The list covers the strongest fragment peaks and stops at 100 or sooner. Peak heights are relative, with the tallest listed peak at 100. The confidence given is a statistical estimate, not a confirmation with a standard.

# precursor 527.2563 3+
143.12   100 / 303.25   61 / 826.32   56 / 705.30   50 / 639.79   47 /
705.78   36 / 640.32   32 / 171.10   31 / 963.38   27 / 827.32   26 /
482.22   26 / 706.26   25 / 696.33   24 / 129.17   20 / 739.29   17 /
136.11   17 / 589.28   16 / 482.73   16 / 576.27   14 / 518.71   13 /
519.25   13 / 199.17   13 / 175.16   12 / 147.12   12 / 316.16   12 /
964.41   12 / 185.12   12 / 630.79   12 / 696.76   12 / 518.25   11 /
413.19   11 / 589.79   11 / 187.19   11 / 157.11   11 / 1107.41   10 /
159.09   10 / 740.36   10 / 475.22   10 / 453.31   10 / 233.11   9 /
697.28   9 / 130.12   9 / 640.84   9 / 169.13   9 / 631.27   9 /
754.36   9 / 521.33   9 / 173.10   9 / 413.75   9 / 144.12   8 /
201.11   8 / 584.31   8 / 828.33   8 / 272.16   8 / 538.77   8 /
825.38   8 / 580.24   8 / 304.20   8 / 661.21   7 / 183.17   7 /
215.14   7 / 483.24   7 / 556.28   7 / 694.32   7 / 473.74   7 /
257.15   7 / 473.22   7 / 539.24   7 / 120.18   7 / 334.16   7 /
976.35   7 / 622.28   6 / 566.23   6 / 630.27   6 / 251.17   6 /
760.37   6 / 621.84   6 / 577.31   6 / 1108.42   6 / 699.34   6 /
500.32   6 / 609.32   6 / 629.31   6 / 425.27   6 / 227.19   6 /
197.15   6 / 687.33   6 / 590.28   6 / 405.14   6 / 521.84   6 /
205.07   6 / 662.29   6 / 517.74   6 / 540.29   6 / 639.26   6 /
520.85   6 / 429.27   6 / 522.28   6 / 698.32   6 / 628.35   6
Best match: GLMTTIHSYTGDQR (confidence 99%)
Molecular formula: C66H106N20O23S; Calculated mass: 1578.7460 Da; Error: +0.7 ppm; Share of listed intensity explained: 44%; Bond coverage: 9 of 13; Neutral mass: 1578.747 Da
What each peak is:
y1 175.16
y2 303.25
y4 475.22
y5 576.27
y6 739.29
y7 826.32
y7(2+) 413.75
y8 963.38
y8(2+) 482.22
y9(2+) 538.77
y12(2+) 705.30
b2 171.10
b7 754.36
b12(2+) 639.26
y1-H2O 157.11
y12-H2O(2+) 696.33
a2 143.12
y10(2+) or a6 589.28
p-H2O(3+) 521.33
imm. Y 136.11
y5 isotope 577.31
y6 isotope 740.36
y7 isotope 827.32
y8 isotope 964.41

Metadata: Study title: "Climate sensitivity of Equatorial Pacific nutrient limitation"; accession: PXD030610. The sample: organism: marine plankton community; material: filtered near-surface seawater particles. Digested with trypsin. The instrument was Orbitrap Fusion. Fragment masses are of low resolution, good to about 0.5 m/z.